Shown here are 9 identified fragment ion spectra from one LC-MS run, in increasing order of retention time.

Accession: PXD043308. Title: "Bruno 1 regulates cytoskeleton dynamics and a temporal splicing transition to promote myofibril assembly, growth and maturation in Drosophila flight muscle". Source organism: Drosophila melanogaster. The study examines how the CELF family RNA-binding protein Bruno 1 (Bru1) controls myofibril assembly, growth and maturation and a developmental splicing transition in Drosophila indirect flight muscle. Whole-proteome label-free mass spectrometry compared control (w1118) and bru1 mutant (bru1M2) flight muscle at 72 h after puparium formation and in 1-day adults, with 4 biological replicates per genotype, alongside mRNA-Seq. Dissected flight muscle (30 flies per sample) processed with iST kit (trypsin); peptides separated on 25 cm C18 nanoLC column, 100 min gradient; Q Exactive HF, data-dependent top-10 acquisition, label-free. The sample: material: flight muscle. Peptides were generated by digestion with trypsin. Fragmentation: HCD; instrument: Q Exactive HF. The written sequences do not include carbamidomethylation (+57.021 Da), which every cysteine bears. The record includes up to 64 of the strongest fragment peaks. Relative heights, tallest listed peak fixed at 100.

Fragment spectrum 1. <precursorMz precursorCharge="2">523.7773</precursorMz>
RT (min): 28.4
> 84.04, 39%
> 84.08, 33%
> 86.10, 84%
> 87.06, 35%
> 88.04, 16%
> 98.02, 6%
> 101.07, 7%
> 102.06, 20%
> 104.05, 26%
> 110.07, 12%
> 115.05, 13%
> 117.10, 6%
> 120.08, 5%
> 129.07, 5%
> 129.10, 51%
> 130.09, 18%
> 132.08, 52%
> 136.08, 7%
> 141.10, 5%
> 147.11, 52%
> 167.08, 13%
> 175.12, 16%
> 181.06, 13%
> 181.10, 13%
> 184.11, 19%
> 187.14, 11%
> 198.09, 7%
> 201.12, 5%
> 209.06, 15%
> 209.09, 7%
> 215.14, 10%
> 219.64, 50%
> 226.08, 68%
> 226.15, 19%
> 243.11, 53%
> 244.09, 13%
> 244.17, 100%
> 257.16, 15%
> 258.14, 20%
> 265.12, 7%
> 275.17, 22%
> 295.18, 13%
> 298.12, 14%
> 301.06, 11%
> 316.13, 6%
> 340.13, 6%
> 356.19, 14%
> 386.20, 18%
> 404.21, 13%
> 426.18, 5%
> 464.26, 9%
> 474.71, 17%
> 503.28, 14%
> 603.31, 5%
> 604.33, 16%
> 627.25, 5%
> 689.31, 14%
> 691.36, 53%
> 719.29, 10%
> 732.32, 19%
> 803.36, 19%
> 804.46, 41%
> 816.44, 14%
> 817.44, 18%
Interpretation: NQLSTVEQK
Match confidence: 0.99
Interpreted peaks: [(84.04, "immonium E-H2O"), (84.08, "immonium K-NH3"), (86.10, "immonium L/I"), (87.06, "a1"), (101.07, "immonium Q"), (102.06, "immonium E"), (129.10, "y1-H2O"), (130.09, "y1-NH3"), (147.11, "y1"), (226.08, "b2-NH3"), (243.11, "b2"), (257.16, "y2-H2O"), (258.14, "y2-NH3"), (275.17, "y2"), (356.19, "b3"), (386.20, "y3-H2O"), (404.21, "y3"), (503.28, "y4"), (604.33, "y5"), (691.36, "y6")]

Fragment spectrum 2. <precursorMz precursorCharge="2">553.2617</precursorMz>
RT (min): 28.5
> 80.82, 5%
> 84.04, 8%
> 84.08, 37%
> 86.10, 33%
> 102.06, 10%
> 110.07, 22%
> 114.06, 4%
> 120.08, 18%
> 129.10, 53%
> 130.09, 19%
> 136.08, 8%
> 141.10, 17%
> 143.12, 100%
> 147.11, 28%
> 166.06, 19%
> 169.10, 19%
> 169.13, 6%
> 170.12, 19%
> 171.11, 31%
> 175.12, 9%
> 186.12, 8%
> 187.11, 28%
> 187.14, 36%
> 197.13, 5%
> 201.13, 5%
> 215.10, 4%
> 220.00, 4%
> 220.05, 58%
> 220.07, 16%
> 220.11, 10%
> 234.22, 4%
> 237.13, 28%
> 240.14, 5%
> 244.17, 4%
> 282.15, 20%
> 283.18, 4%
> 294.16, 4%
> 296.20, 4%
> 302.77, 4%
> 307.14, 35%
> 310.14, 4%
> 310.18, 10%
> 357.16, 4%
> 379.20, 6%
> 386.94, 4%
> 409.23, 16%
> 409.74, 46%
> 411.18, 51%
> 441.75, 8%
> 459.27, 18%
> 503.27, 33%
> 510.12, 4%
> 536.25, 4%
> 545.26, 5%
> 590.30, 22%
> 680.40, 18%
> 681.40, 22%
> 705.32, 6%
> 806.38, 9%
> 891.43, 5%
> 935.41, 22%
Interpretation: AVETDSPVCK
Match confidence: 0.99
Interpreted peaks: [(84.04, "immonium E-H2O"), (84.08, "immonium K-NH3"), (102.06, "immonium E"), (129.10, "y1-H2O"), (130.09, "y1-NH3"), (143.12, "a2"), (147.11, "y1"), (171.11, "b2"), (282.15, "b3-H2O"), (307.14, "y2"), (357.16, "int PVC"), (503.27, "y4"), (590.30, "y5"), (705.32, "y6"), (806.38, "y7"), (935.41, "y8")]

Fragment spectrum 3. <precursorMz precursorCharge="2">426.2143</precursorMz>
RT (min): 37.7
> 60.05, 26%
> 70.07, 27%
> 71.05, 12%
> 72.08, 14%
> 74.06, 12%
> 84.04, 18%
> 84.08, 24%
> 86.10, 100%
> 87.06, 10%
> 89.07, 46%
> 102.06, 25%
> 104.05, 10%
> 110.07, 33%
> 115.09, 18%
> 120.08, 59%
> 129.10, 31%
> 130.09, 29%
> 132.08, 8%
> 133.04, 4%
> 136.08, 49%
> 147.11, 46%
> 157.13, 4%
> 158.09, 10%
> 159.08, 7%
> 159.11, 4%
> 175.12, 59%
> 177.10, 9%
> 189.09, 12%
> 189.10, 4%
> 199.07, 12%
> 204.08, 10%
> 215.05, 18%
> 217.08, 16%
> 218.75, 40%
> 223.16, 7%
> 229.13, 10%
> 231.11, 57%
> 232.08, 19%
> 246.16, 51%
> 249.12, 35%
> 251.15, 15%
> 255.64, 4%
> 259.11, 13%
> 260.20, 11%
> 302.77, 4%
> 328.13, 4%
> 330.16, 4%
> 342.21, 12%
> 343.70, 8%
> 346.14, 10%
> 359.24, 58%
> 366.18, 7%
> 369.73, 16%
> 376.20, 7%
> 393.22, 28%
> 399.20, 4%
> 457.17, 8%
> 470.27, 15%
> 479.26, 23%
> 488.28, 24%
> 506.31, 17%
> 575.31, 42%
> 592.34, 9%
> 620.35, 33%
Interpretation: ACNIFAR
Match confidence: 0.95
Interpreted peaks: [(86.10, "immonium L/I"), (87.06, "immonium N"), (120.08, "immonium F"), (133.04, "immonium C(cam)"), (158.09, "y1-NH3"), (175.12, "y1"), (204.08, "a2"), (229.13, "y2-NH3"), (232.08, "b2"), (246.16, "y2"), (376.20, "y3-NH3"), (393.22, "y3"), (506.31, "y4"), (620.35, "y5")]

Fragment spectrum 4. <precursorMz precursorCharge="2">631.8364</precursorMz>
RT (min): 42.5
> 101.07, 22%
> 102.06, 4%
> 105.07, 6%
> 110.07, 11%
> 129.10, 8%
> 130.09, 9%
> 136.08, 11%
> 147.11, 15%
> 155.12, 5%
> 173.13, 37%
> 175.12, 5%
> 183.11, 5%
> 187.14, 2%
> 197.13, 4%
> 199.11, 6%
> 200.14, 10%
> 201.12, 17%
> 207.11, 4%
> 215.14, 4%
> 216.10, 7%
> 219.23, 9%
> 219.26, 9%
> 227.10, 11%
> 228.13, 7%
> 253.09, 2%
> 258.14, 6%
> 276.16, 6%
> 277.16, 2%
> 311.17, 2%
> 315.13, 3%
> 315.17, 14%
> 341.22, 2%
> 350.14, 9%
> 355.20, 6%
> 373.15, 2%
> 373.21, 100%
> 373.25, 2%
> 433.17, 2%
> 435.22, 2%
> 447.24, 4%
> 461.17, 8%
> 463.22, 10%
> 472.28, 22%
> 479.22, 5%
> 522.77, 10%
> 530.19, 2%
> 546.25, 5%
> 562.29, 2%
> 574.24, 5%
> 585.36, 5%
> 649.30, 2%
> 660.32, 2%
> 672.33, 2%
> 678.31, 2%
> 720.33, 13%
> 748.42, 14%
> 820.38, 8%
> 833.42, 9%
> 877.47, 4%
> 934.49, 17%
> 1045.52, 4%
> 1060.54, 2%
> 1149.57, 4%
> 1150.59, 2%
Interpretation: LSQGEYIVPEK
Match confidence: 0.99
Interpreted peaks: [(101.07, "immonium Q"), (102.06, "immonium E"), (129.10, "y1-H2O"), (130.09, "y1-NH3"), (136.08, "immonium Y"), (147.11, "y1"), (173.13, "a2"), (183.11, "b2-H2O"), (197.13, "int VP"), (199.11, "int PE-CO"), (201.12, "b2"), (216.10, "int SQ"), (227.10, "int PE"), (258.14, "y2-H2O"), (276.16, "y2"), (277.16, "int YI"), (311.17, "b3-H2O"), (315.13, "int QGE"), (350.14, "int GEY"), (355.20, "y3-H2O"), (373.21, "y3"), (463.22, "int GEYI"), (472.28, "y4"), (522.77, "y9-H2O 2+"), (585.36, "y5"), (678.31, "b6"), (748.42, "y6"), (877.47, "y7"), (934.49, "y8"), (1045.52, "y9-NH3")]

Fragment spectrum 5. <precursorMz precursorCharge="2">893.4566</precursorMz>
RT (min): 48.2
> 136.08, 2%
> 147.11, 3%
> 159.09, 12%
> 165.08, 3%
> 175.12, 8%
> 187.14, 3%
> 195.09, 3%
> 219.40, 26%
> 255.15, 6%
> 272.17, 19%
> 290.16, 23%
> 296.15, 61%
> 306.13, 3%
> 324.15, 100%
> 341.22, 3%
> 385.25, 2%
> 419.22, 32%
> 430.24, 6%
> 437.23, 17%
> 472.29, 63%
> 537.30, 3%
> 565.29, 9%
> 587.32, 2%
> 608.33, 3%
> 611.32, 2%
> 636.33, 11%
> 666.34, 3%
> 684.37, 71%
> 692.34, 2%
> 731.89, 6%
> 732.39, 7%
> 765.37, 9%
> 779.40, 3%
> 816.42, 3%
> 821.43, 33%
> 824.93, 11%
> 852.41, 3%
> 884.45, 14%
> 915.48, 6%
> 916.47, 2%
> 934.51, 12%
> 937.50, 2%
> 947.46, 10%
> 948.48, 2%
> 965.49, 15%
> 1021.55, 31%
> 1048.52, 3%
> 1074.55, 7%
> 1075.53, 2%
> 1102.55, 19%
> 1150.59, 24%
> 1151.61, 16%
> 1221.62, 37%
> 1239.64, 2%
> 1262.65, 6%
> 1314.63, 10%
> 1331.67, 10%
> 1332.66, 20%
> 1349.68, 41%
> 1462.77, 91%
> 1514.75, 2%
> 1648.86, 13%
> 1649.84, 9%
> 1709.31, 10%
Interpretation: HWLQAESLHPDSLPR
Match confidence: 0.99
Interpreted peaks: [(159.09, "immonium W"), (175.12, "y1"), (255.15, "y2-NH3"), (272.17, "y2"), (296.15, "a2"), (306.13, "b2-H2O"), (324.15, "b2"), (385.25, "y3"), (419.22, "b3-H2O"), (437.23, "b3"), (472.29, "y4"), (537.30, "a4"), (565.29, "b4"), (587.32, "y5"), (608.33, "a5"), (611.32, "y11 2+"), (636.33, "b5"), (666.34, "y12-H2O 2+"), (684.37, "y6"), (731.89, "y13 2+"), (732.39, "y13 2+ iso1"), (765.37, "b6"), (816.42, "y14-NH3 2+"), (821.43, "y7"), (824.93, "y14 2+"), (852.41, "b7"), (884.45, "p-H2O 2+"), (934.51, "y8"), (947.46, "b8-H2O"), (965.49, "b8"), (1021.55, "y9"), (1074.55, "a9"), (1102.55, "b9"), (1150.59, "y10"), (1221.62, "y11"), (1314.63, "b11"), (1331.67, "y12-H2O"), (1332.66, "y12-NH3"), (1349.68, "y12"), (1462.77, "y13"), (1514.75, "b13"), (1648.86, "y14")]

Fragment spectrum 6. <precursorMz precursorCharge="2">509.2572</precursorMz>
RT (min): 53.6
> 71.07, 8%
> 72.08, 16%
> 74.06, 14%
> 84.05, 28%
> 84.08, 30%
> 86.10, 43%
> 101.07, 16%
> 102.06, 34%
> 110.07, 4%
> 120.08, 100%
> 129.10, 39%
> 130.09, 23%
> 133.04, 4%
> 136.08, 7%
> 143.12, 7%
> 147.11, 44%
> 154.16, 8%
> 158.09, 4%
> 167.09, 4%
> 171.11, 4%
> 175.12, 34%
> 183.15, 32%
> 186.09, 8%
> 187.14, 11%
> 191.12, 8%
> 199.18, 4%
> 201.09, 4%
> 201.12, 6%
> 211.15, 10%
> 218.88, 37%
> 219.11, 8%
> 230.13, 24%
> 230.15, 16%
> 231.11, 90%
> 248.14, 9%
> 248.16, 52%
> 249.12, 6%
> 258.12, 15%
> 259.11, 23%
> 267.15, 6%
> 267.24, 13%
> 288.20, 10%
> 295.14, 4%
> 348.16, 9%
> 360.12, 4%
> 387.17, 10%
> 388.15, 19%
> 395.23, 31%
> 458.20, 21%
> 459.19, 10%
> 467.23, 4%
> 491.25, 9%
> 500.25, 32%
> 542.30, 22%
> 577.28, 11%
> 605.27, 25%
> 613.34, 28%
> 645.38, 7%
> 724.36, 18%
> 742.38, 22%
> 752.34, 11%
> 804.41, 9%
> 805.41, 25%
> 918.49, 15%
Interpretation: QFEAFFTK
Match confidence: 0.99
Interpreted peaks: [(74.06, "immonium T"), (84.05, "immonium E-H2O"), (84.08, "immonium K-NH3"), (101.07, "a1"), (102.06, "immonium E"), (120.08, "immonium F"), (129.10, "y1-H2O"), (130.09, "y1-NH3"), (147.11, "y1"), (191.12, "int AF-CO"), (201.09, "int EA"), (219.11, "int AF"), (230.15, "y2-H2O"), (231.11, "int FT-H2O"), (248.14, "a2"), (248.16, "y2"), (249.12, "int FT"), (258.12, "b2-H2O"), (259.11, "b2-NH3"), (267.15, "int FF-CO"), (295.14, "int FF"), (348.16, "int FEA"), (387.17, "b3-H2O"), (388.15, "b3-NH3"), (395.23, "y3"), (458.20, "b4-H2O"), (459.19, "b4-NH3"), (467.23, "int AFFT"), (500.25, "p-H2O 2+"), (542.30, "y4"), (605.27, "b5-H2O"), (613.34, "y5"), (724.36, "y6-H2O"), (742.38, "y6"), (752.34, "b6-H2O")]

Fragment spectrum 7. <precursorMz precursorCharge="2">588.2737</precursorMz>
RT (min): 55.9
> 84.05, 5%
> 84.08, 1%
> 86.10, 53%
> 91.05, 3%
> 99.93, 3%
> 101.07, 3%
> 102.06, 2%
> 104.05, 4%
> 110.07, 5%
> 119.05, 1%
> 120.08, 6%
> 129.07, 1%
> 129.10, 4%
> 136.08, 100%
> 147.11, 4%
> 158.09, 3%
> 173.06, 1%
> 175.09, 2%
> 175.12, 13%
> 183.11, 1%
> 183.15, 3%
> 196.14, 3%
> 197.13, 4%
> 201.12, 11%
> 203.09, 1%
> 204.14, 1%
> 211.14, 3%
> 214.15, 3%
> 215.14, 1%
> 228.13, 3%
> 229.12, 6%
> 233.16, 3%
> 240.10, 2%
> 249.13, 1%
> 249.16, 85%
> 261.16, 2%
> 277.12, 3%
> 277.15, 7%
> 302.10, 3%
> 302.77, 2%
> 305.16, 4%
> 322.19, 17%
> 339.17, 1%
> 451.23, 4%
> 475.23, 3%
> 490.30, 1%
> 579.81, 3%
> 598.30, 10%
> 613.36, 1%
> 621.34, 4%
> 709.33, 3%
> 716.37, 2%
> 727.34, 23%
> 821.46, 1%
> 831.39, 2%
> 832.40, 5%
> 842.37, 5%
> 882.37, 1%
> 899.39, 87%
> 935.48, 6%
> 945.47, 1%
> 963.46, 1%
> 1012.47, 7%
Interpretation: YIGDEFEFR
Match confidence: 0.99
Interpreted peaks: [(84.05, "immonium E-H2O"), (86.10, "immonium L/I"), (102.06, "immonium E"), (120.08, "immonium F"), (136.08, "immonium Y"), (158.09, "y1-NH3"), (173.06, "int GD"), (175.12, "y1"), (249.16, "a2"), (277.12, "int EF"), (277.15, "b2"), (302.10, "int GDE"), (305.16, "y2-NH3"), (322.19, "y2"), (451.23, "y3"), (598.30, "y4"), (709.33, "y5-H2O"), (727.34, "y5"), (842.37, "y6"), (882.37, "y7-NH3"), (899.39, "y7"), (1012.47, "y8")]

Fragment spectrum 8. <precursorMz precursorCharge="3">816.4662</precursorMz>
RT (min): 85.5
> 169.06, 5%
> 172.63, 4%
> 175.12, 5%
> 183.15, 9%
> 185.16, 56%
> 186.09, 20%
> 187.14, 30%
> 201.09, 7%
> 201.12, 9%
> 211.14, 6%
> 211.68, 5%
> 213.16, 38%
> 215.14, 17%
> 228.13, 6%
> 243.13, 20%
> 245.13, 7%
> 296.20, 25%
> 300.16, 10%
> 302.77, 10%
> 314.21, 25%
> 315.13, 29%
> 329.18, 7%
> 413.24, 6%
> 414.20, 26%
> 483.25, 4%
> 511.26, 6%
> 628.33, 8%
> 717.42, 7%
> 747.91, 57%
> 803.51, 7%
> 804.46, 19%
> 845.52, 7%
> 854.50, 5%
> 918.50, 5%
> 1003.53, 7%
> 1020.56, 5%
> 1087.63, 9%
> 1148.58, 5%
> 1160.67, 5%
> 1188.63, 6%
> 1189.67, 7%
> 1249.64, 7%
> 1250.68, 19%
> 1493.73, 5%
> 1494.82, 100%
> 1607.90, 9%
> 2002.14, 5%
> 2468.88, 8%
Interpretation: LVTLNAEVIPFYLEKLEQTVK
Match confidence: 0.90
Interpreted peaks: [(183.15, "int IP-CO"), (185.16, "a2"), (186.09, "int NA"), (187.14, "int TL-CO"), (201.09, "int AE"), (201.12, "int VT"), (211.14, "int IP"), (213.16, "b2"), (215.14, "int TL"), (228.13, "int LN"), (243.13, "int LE"), (245.13, "int PF"), (296.20, "b3-H2O"), (300.16, "int AEV"), (314.21, "b3"), (315.13, "int NAE"), (329.18, "int TLN"), (414.20, "int NAEV"), (717.42, "y6"), (747.91, "y12 2+"), (804.46, "y13 2+"), (845.52, "y7"), (918.50, "y15 2+"), (1087.63, "y9"), (1250.68, "y10"), (1494.82, "y12"), (1607.90, "y13")]

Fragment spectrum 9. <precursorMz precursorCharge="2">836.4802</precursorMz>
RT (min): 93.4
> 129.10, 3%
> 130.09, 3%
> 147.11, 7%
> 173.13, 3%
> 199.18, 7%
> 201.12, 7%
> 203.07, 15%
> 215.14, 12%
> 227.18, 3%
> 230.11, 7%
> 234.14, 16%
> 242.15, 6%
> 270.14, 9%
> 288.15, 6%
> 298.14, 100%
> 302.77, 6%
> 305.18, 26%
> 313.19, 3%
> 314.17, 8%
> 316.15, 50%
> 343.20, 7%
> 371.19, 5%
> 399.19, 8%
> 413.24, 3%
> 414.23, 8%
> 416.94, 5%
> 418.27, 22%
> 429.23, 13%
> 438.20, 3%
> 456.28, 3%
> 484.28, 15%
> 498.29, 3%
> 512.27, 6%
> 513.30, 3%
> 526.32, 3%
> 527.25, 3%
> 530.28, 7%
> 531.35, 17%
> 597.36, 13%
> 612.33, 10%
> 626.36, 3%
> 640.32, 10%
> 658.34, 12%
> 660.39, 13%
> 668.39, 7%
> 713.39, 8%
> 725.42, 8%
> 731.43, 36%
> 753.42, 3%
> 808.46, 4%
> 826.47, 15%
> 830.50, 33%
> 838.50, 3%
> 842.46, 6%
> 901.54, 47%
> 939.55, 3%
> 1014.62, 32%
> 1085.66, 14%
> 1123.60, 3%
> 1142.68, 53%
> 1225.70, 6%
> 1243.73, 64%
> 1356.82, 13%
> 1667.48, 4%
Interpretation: DSLLTGALAVAELIASK
Match confidence: 0.99
Interpreted peaks: [(129.10, "y1-H2O"), (130.09, "y1-NH3"), (147.11, "y1"), (173.13, "int SL-CO"), (199.18, "int LL-CO"), (201.12, "int SL"), (203.07, "b2"), (215.14, "int LT"), (227.18, "int LL"), (230.11, "int TGA"), (234.14, "y2"), (242.15, "int GAL"), (288.15, "a3"), (298.14, "b3-H2O"), (305.18, "y3"), (313.19, "int GALA"), (314.17, "int AEL"), (316.15, "b3"), (343.20, "int LTGA"), (371.19, "int AVAE"), (413.24, "int VAEL"), (418.27, "y4"), (429.23, "b4"), (512.27, "b5-H2O"), (530.28, "b5"), (531.35, "y5"), (658.34, "b7"), (660.39, "y6"), (731.43, "y7"), (753.42, "b8-H2O"), (830.50, "y8"), (842.46, "b9"), (901.54, "y9"), (1014.62, "y10"), (1085.66, "y11"), (1123.60, "b12-H2O"), (1142.68, "y12"), (1243.73, "y13"), (1356.82, "y14")]